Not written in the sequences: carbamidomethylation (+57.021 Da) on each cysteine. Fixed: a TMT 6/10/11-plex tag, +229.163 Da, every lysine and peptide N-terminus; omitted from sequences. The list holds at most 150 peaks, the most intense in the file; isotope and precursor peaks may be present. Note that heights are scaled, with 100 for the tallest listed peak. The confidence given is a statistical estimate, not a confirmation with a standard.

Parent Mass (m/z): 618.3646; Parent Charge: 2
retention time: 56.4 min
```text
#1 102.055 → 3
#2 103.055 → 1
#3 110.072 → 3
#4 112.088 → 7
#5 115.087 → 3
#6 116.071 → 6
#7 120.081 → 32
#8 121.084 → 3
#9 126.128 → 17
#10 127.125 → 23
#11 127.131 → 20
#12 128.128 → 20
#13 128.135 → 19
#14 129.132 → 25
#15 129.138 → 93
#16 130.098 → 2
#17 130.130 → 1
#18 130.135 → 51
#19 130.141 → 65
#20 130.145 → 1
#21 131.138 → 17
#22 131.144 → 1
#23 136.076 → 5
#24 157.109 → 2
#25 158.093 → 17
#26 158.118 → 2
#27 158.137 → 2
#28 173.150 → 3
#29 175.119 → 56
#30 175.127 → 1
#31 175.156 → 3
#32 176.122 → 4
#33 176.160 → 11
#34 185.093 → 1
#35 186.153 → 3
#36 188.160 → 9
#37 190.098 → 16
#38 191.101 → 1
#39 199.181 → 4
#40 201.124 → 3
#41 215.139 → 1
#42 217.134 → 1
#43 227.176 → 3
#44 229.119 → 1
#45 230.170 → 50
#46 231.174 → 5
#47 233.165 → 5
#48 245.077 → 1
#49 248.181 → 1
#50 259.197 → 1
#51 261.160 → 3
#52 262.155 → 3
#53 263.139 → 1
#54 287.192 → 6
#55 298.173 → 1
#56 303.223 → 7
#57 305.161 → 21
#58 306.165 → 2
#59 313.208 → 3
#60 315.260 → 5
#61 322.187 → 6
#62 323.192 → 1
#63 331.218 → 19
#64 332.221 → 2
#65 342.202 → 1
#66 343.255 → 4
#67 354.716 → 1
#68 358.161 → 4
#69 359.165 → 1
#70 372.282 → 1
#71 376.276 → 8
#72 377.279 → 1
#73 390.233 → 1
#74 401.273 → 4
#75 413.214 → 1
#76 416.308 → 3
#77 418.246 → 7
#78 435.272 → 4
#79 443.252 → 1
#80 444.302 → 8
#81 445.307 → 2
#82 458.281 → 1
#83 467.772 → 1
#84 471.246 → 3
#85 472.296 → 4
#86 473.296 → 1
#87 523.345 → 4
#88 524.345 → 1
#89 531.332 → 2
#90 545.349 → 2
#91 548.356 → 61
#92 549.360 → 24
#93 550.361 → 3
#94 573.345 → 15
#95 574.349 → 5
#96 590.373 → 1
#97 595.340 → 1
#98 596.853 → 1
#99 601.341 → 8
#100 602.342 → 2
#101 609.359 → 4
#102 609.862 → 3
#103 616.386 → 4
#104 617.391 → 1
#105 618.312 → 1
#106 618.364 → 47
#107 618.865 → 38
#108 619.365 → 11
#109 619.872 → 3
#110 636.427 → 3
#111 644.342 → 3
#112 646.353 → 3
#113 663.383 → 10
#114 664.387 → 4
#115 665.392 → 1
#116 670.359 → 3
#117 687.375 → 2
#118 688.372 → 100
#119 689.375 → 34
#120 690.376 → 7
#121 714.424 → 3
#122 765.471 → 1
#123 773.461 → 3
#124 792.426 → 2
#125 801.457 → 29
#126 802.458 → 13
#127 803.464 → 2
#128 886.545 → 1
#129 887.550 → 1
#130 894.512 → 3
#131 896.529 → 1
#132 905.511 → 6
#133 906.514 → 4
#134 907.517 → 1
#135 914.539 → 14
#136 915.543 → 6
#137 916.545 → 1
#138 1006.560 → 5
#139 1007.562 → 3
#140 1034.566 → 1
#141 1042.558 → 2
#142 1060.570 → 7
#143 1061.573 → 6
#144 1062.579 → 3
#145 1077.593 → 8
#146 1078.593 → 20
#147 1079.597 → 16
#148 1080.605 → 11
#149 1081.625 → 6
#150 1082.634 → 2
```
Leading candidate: TLEDILFR [99%]
PTMs: only the fixed ones; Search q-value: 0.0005; Organism: Mus musculus; Neutral mass: 1234.715 Da; Order not shown by the fragments: none
Annotation: 102.055 is E immonium; 112.088 is R-NH3 immonium; 120.081 is F immonium; 121.084 is F immonium+i; 126.128 is tag reporter; 127.125 is tag reporter; 127.131 is tag reporter; 128.128 is tag reporter; 128.135 is tag reporter; 129.132 is tag reporter; 129.138 is tag reporter; 130.130 is tag reporter; 130.135 is tag reporter; 130.141 is tag reporter; 130.145 is tag reporter; 131.138 is tag reporter; 131.144 is tag reporter; 157.109 is y(1)-H2O; 158.093 is y(1)-NH3; 175.119 is y(1); 176.122 is y(1)+i; 199.181 is int IL-CO; 201.124 is int DI-CO; 227.176 is int IL; 229.119 is int DI; 230.170 is tag ion; 231.174 is tag ion+i; 233.165 is int LF-CO; 245.077 is int ED; 261.160 is int LF; 303.223 is a(1); 305.161 is y(2)-NH3; 306.165 is y(2)-NH3+i; 322.187 is y(2); 323.192 is y(2)+i; 331.218 is b(1); 332.221 is b(1)+i; 342.202 is int DIL; 358.161 is int LED; 359.165 is int LED+i; 416.308 is a(2); 418.246 is y(3)-NH3; 435.272 is y(3); 444.302 is b(2); 445.307 is b(2)+i; 471.246 is int LEDI; 531.332 is y(4)-NH3; 545.349 is a(3); 548.356 is y(4); 549.360 is y(4)+i; 550.361 is y(4)+2i; 573.345 is b(3); 574.349 is b(3)+i; 609.359 is p-H2O^2; 609.862 is p-H2O^2+i; 618.364 is p^2; 618.865 is p^2+i; 619.365 is p^2+2i; 619.872 is p^2+3i; 646.353 is y(5)-NH3; 663.383 is y(5); 664.387 is y(5)+i; 665.392 is y(5)+2i; 670.359 is b(4)-H2O; 688.372 is b(4); 689.375 is b(4)+i; 690.376 is b(4)+2i; 773.461 is a(5); 792.426 is y(6); 801.457 is b(5); 802.458 is b(5)+i; 803.464 is b(5)+2i; 886.545 is a(6); 887.550 is a(6)+i; 896.529 is b(6)-H2O; 905.511 is y(7); 906.514 is y(7)+i; 907.517 is y(7)+2i; 914.539 is b(6); 915.543 is b(6)+i; 916.545 is b(6)+2i

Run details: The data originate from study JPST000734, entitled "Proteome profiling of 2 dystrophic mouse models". Organism of origin: Mus musculus. Sample details: strain: C57BL/6 background; material: tibialis anterior muscle; health: mixed: healthy and Duchenne muscular dystrophy models; multiplexed genotypes: wild type, mdx, mdx52 (3 mice each); fraction: IEF fraction 49. Digestion of the proteins employed trypsin. Instrument used: Q Exactive. Fragmentation used: HCD.